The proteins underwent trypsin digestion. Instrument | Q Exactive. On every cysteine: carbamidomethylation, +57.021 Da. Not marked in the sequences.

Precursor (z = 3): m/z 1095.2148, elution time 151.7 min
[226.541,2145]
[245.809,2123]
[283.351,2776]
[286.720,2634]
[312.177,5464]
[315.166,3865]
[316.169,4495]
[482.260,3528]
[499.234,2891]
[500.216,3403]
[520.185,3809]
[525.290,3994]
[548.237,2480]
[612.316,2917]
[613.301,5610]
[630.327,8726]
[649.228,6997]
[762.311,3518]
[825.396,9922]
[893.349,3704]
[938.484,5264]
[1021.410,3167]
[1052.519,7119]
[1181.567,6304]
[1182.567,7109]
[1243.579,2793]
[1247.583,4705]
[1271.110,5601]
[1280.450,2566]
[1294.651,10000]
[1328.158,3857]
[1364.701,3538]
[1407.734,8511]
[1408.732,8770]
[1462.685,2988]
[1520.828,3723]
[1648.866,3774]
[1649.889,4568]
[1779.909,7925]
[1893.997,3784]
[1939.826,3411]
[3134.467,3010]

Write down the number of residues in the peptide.
28 residues long.

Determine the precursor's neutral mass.
3282.623 Da, found by subtracting 1.00728 from the m/z and multiplying the difference by 3.

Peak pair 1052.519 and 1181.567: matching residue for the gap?
Observed difference: 129.048. Matching residue: glutamate (E). Residue mass: 129.043.

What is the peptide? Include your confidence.
  ALMSNILPFCDEIMQLLLENLGNENVHR (confident)

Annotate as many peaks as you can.
* 312.177 = y(2)
* 525.290 = y(4)
* 825.396 = y(7)
* 938.484 = y(8)
* 1052.519 = y(9)
* 1181.567 = y(10)
* 1294.651 = y(11)
* 1407.734 = y(12)
* 1520.828 = y(13)
* 1648.866 = y(14)
* 1779.909 = y(15)
* 1271.110 = y(21)++
* 316.169 = b(3)
* 630.327 = b(6)
* 499.234 = b(5)-H2O
* 500.216 = b(5)-NH3
* 612.316 = b(6)-H2O
* 613.301 = b(6)-NH3
* 315.166 = int(SNI)
* 520.185 = int(PFCD)
* 649.228 = int(PFCDE)
* 762.311 = int(PFCDEI)
* 1182.567 = y(10) M+1
* 1408.732 = y(12) M+1